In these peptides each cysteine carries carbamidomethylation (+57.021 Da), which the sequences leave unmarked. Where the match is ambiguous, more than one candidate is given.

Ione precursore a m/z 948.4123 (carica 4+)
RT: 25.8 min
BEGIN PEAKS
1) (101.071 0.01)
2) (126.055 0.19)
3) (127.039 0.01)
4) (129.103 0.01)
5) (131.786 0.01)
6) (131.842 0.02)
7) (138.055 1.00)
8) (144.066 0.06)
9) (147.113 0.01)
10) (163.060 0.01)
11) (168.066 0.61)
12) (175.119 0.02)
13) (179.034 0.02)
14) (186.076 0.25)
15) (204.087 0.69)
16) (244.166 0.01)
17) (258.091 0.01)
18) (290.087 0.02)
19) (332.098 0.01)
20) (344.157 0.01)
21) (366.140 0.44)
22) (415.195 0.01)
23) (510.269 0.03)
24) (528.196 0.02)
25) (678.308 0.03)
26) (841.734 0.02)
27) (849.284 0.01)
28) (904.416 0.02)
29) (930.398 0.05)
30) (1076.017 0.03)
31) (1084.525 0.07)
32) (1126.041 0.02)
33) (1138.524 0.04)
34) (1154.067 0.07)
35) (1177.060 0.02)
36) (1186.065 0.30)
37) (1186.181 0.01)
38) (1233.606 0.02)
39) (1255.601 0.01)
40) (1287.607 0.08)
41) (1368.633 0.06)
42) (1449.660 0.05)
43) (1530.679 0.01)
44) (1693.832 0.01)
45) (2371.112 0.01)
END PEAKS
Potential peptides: not identified

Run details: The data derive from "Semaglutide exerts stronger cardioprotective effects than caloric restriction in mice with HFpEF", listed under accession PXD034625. Sample: Mus musculus. Sample details: material: blood plasma. Cleavage enzyme: trypsin. Method used for fragmentation: HCD.